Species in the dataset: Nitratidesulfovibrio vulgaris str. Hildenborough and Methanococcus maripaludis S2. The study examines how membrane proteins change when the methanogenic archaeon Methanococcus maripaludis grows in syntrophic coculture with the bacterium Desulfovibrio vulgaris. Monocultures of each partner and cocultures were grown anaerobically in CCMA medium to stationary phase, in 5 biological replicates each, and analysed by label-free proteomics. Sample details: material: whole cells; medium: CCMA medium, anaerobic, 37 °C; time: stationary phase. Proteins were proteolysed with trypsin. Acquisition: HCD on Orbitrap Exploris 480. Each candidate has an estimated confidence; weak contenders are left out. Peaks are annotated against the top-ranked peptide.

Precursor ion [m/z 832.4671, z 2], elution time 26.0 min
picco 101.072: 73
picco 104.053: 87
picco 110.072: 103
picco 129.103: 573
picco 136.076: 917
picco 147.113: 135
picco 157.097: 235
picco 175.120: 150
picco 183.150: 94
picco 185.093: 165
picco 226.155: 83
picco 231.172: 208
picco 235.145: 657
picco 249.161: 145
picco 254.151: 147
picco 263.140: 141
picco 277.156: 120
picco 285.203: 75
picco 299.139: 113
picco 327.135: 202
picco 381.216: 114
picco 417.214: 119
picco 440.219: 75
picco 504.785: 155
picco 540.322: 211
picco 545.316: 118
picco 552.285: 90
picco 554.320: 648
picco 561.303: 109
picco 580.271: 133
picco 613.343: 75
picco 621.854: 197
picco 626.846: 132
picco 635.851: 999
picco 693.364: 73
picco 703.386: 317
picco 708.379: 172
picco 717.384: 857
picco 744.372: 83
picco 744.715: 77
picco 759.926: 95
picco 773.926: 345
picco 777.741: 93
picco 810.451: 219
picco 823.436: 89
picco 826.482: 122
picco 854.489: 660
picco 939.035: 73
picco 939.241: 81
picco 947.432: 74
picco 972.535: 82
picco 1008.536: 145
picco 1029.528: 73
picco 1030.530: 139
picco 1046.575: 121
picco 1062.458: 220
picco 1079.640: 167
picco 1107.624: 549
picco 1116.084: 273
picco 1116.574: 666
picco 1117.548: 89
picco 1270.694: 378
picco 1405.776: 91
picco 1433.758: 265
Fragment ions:
  231.172 y(2) +IV
  810.451 y(7)
  285.203 b(2) +RK
  854.489 b(8)
  504.785 b(10)++ +PG
  1107.624 b(11) +V
  554.320 b(11)++
  1270.694 b(12) +Y
  635.851 b(12)++
  1433.758 b(13) +Y
  717.384 b(13)++
  773.926 b(14)++ +I
  545.316 b(11)-H2O++
  626.846 b(12)-H2O++
  708.379 b(13)-H2O++
  1079.640 a(11)
  129.103 int VG-CO
  157.097 int VG
  185.093 int PS
  226.155 int KP
  235.145 int VY-CO
  249.161 int YI-CO
  254.151 int PGV
  263.140 int VY
  277.156 int YI
  299.139 int YY-CO
  327.135 int YY
  417.214 int PGVY
  440.219 int YYI
  693.364 int PGVYYI
  101.072 imm Q
  136.076 imm Y
Best hit: RKPSVGTQPGVYYIV
Match confidence: 0.99
Other candidates: none found
Modifications: none
Chemical formula: C77H122N20O21
Monoisotopic mass: 1662.9093 Da
Precursor mass error: +6.2 ppm
Share of listed intensity explained: 69%
Bonds covered: 7 of 14
Protein match: Reductase, iron-sulfur binding subunit, putative (DVU_1287, Q72CJ6)
Measured neutral mass: 1662.920 Da